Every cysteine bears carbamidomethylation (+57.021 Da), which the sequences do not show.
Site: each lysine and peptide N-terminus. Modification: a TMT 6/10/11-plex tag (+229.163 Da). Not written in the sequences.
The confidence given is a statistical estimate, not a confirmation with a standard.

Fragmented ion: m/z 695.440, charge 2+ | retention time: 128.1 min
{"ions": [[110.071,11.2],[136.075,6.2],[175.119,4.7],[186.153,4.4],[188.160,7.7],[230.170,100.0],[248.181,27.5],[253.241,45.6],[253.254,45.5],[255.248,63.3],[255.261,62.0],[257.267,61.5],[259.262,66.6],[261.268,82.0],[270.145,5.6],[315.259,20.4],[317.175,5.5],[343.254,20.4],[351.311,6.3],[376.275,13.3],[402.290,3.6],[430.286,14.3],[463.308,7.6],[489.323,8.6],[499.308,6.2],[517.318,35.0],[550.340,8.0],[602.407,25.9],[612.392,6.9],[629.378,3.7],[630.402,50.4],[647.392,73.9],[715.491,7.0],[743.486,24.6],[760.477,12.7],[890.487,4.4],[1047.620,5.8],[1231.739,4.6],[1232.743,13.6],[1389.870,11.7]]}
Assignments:
* 230.17 = whole tag
* 647.39 = y4
* 630.40 = b4
* 517.32 = b3
* 602.41 = a4
* 743.49 = b5
* 315.26 = a1
* 343.25 = b1
* 430.29 = b2
* 376.28 = y1
* 760.48 = y5
* 1389.87 = prec
* 489.32 = a3
* 550.34 = y3
* 463.31 = y2
* 715.49 = a5
* 612.39 = b4-H2O
* 499.31 = b3-H2O
* 1047.62 = y8
* 629.38 = y4-H2O
* 402.29 = a2
Candidate sequences:
1. LSSLLPSSK | secure
Modified residues: only the fixed ones | Molecular formula: C57[13C]8H114N12[15N]2O18 | Matched intensity: 47% | Bond coverage: 8 of 8 | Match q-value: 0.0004 | Observed mass: 1388.865 Da

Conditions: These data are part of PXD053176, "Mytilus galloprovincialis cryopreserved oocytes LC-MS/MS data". Sample origin: Mytilus galloprovincialis. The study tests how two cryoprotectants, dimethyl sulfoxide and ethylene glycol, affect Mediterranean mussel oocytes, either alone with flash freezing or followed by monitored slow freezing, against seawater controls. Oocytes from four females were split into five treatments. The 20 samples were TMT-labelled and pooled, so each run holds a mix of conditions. Sample details: material: oocytes; multiplexed conditions: seawater control, DMSO 1.5 M, ethylene glycol 1.5 M, each cryoprotectant with flash freezing or monitored slow freezing; fraction: 8. Protein cleavage by trypsin. The instrument used was LTQ Orbitrap Elite.